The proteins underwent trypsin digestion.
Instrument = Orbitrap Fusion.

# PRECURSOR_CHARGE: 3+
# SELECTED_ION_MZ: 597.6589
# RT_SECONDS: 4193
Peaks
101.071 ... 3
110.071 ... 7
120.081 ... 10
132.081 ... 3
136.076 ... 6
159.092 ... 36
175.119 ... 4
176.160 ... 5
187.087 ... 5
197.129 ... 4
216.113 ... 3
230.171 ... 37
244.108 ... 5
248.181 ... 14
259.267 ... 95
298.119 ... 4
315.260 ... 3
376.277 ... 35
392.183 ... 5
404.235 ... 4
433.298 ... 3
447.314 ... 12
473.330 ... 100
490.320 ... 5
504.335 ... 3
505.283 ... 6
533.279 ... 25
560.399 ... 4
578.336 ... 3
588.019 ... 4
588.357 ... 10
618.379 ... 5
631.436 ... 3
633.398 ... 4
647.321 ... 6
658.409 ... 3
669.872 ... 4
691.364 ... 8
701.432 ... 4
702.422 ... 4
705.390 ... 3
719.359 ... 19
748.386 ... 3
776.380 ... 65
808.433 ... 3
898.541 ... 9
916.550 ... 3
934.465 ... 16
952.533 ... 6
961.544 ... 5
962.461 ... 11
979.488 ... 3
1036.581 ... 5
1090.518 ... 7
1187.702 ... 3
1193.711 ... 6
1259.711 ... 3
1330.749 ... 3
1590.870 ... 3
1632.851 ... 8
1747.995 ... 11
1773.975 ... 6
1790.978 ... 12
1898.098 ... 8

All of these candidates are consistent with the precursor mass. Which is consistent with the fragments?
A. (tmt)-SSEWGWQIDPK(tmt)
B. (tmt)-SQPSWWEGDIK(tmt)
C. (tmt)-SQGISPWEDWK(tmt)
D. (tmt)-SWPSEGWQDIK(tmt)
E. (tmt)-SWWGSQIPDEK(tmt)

Answer: A
Matched fragment ions of the b and y series: 9 for A, 1 for B, 1 for C, 1 for D and 1 for E.

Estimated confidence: good
Fragment annotation: Imm-Q (101.07), Imm-W (159.09), int. WG-CO (216.11), intact tag (230.17), int. WG (244.11), y1 (376.28), b2 (404.24), y2 (473.33), a3 (505.28), b3 (533.28), y3 (588.36), a4 (691.36), b4 (719.36), a5 (748.39), b5 (776.38), a6 (934.47), b6 (962.46), b7 (1090.52)